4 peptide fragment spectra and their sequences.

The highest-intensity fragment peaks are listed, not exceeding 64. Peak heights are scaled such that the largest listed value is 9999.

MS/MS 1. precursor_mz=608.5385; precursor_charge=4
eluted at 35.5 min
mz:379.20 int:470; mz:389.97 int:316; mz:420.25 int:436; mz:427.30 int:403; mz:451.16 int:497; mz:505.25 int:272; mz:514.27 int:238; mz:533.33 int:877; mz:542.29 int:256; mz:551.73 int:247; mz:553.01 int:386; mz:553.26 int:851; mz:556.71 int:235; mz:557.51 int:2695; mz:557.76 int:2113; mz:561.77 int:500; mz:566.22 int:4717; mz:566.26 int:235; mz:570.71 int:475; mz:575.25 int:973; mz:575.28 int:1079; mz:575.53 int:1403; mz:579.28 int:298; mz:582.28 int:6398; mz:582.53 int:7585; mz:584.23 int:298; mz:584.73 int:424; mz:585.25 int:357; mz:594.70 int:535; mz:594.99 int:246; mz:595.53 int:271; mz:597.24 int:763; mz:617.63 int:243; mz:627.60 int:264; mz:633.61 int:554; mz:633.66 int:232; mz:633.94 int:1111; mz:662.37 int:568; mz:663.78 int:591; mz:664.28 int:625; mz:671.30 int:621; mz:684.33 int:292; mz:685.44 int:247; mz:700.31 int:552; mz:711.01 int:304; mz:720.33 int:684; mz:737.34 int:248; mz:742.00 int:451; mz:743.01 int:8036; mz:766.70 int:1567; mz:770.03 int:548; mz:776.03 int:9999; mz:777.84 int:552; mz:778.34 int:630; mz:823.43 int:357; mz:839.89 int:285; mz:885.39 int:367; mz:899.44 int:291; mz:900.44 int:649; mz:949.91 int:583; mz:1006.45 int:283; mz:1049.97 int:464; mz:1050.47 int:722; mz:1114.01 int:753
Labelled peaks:
mz,ion
420.25,y4
533.33,y5
662.37,y6
663.78,b12^2
720.33,b13^2
777.84,b14^2
885.39,b16^2
949.91,b17^2
633.61,b17^3
1006.45,b18^2
671.30,b18^3
1049.97,b19^2
700.31,b19^3
1114.01,b20^2
743.01,b20^3
776.03,b21^3
1050.47,y19-H2O^2
633.94,b17^3 13C
664.28,b12^2 13C
778.34,b14^2 13C
Top candidate: KANDESNEHSDVIDSQELSKVS
Chance of being right: 90%

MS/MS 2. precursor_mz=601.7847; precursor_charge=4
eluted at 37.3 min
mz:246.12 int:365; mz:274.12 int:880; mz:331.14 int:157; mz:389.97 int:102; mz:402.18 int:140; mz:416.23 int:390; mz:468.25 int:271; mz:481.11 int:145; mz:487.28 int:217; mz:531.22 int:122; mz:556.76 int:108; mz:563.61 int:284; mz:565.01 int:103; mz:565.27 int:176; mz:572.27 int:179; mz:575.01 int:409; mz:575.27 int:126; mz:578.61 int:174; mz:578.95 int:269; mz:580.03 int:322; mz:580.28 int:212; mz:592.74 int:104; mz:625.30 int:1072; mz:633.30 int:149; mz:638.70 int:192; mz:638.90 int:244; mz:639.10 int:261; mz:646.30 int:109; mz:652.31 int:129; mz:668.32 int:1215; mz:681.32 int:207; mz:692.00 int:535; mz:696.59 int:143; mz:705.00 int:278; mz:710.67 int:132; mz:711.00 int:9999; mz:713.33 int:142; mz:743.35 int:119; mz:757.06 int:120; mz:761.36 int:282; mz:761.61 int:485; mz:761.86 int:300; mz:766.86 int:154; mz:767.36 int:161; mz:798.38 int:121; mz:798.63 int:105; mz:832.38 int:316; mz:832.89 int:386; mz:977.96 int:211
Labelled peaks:
mz,ion
468.25,y4
766.86,y15^2
563.61,y16^3
625.30,y18^3
668.32,y19^3
692.00,y20^3
711.00,y21^3
580.03,y22^4
274.12,b2
331.14,b3
402.18,b4
531.22,b5
832.38,b16^2
578.95,b17^3
646.30,b19^3
743.35,b21^3
565.27,y5-H2O
246.12,a2
580.28,y22^4 13C
767.36,y15^2 13C
832.89,b16^2 13C
Top candidate: SWGAEGQRPGFGYGGRASDYKSA
Chance of being right: 90%

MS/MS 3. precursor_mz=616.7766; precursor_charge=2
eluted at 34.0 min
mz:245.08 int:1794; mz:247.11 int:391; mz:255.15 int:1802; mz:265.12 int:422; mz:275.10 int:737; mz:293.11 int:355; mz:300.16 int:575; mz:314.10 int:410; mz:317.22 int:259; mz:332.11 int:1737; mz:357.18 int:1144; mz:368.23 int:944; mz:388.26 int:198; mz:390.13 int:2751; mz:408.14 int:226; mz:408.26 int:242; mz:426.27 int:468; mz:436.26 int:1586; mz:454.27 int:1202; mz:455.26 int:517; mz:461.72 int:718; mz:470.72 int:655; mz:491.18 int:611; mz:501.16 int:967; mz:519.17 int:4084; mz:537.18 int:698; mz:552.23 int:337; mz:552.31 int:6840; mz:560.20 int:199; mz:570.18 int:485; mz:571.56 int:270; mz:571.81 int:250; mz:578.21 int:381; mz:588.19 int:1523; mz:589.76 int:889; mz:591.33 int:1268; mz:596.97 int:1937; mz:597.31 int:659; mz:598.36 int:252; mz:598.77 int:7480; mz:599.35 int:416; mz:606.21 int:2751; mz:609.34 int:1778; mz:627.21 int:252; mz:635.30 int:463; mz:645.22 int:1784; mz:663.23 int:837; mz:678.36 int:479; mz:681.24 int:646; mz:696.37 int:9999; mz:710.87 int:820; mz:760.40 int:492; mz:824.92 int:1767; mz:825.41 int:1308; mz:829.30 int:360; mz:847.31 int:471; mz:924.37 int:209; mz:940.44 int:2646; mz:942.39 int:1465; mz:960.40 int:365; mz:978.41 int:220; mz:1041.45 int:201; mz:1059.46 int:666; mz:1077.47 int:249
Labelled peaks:
mz,ion
255.15,y2
368.23,y3
455.26,y4
552.31,y5
609.34,y6
696.37,y7
825.41,y8
940.44,y9
470.72,y9^2
293.11,b2
408.14,b3
537.18,b4
681.24,b6
978.41,b9
1077.47,b10
591.33,y6-H2O
678.36,y7-H2O
461.72,y9-H2O^2
275.10,b2-H2O
390.13,b3-H2O
519.17,b4-H2O
606.21,b5-H2O
663.23,b6-H2O
847.31,b8-H2O
960.40,b9-H2O
1059.46,b10-H2O
265.12,a2
245.08,internal-DE
314.10,internal-DES-H2O
332.11,internal-DES
Top candidate: EYDESGPSIVH
Chance of being right: 99%

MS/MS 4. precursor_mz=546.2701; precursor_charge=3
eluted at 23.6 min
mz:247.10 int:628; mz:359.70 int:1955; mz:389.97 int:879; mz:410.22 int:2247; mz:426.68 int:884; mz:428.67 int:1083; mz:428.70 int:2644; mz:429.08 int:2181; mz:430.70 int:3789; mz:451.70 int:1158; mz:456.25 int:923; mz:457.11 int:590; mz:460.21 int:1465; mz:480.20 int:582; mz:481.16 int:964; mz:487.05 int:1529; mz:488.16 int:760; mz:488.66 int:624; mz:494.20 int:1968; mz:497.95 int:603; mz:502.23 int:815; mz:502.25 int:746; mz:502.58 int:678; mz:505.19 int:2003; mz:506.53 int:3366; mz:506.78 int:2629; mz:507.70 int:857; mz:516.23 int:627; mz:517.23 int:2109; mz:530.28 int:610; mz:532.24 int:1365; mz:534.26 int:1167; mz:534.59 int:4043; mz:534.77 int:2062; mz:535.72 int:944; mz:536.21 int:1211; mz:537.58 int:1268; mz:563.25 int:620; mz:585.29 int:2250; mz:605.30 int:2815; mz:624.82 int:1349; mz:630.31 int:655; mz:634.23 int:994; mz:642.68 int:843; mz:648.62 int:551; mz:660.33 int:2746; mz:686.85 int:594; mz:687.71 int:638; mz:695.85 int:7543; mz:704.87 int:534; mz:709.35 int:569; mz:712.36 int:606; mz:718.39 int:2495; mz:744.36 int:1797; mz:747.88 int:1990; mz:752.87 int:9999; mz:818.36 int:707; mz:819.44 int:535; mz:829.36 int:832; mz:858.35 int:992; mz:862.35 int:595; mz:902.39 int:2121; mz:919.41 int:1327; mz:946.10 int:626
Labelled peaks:
mz,ion
247.10,y2
818.36,y8
919.41,y9
460.21,y9^2
605.30,b5
718.39,b6
359.70,b6^2
819.44,b7
410.22,b7^2
624.82,b11^2
660.33,b12^2
695.85,b13^2
752.87,b14^2
902.39,y9-NH3
451.70,y9-NH3^2
686.85,b13-H2O^2
744.36,b14-NH3^2
Top candidate: HPEQLITGKEDAANN
Chance of being right: 99%

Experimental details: The origin of the sample is Homo sapiens. Pilot peptidomic study of the low molecular mass (<10 kDa) fraction of ultrasonic surgical aspirator (CUSA) fluid from newly diagnosed and recurrent glioblastoma. Fluid was pooled by tumor state and collection zone: tumor core, the 5-ALA fluorescent periphery and the non-fluorescent periphery. Each of the six pools was analysed intact by LC-MS in technical triplicate. Prep note: protease digestion skipped. Measured on LTQ Orbitrap Elite.